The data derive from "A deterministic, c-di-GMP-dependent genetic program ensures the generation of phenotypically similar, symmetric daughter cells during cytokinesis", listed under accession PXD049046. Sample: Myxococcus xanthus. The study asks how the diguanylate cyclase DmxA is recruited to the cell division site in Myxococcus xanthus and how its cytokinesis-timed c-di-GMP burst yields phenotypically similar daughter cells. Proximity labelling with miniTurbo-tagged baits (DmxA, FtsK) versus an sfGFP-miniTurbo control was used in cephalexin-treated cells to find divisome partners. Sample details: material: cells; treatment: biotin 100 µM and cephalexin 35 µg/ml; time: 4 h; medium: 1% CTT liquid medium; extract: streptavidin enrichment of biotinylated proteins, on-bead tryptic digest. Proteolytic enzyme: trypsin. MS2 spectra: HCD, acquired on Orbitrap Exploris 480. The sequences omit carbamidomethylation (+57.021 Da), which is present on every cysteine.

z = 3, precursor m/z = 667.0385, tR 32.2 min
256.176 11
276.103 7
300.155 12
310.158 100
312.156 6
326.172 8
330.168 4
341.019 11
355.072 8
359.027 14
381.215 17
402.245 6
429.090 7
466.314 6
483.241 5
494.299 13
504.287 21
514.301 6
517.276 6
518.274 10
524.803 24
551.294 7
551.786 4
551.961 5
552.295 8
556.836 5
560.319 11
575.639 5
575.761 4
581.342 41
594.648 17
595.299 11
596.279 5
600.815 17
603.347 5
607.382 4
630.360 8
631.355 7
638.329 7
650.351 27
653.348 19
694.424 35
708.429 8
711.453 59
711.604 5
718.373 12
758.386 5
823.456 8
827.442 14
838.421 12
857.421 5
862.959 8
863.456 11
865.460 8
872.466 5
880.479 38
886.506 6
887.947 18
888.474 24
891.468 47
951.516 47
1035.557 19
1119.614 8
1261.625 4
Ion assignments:
381.215 → y3+
494.299 → y4+
607.382 → y5+
708.429 → y6+
823.456 → y7+
880.479 → y8+
951.516 → y9+
653.348 → y10++
872.466 → y14++
256.176 → b2+
466.314 → b4+
581.342 → b5+
694.424 → b6+
524.803 → b7++
560.319 → b8++
863.456 → y8-NH3+
312.156 → int DTI-H2O
326.172 → int PLD
330.168 → int DTI
483.241 → int K(+226.08)AG
Candidates, best first: {"VRPLDIK(+226.08)AGDTILFSK": 0.90}
Modified residues: biotinylation on K7
Molecular formula: C91H151N23O25S
Theoretical neutral mass: 1998.0972 Da
Explained intensity: 35%
Bond coverage: 11 of 15
Protein match: Co-chaperonin GroES (groES, Q1D2S2)
Position in protein: 54-69
Taxon: Myxococcus xanthus
Neutral mass: 1998.094 Da
Residues whose order the peaks leave open: V1-R2, P3-L4, F14-K16